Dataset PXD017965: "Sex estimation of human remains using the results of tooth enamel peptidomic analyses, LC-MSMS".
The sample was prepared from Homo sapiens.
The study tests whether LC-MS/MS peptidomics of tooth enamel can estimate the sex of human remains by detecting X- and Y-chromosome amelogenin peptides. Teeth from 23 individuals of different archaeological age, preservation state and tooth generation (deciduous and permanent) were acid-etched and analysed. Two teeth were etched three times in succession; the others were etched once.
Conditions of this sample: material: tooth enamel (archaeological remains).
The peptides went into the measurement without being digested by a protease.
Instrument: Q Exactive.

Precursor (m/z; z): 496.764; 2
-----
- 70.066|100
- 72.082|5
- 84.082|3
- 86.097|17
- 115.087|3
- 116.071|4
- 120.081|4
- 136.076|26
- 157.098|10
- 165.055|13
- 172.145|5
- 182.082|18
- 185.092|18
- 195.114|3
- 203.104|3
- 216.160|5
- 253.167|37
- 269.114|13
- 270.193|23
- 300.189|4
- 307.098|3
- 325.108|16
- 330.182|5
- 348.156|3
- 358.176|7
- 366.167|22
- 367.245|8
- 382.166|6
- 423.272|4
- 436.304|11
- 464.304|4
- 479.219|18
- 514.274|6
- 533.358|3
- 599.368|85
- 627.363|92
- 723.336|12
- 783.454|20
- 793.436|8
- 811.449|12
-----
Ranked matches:
* IRPPYPSY [0.99]
Mods: none
Molecular formula: C48H69N11O12
Theoretical neutral mass: 991.5127 Da
Intensity explained: 83%
Bonds covered: 6 of 7
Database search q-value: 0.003
Measured neutral mass: 991.513 Da
Peak labels: 70.07 = imm P; 86.10 = imm L/I; 136.08 = imm Y; 157.10 = internal PS-CO; 182.08 = y1; 185.09 = internal PS; 195.11 = internal PP; 253.17 = b2-NH3; 269.11 = y2; 270.19 = b2; 348.16 = y3-H2O; 358.18 = internal PPY; 366.17 = y3; 367.25 = b3; 436.30 = a4; 464.30 = b4; 599.37 = a5; 627.36 = b5; 723.34 = y6; 783.45 = a7; 793.44 = b7-H2O; 811.45 = b7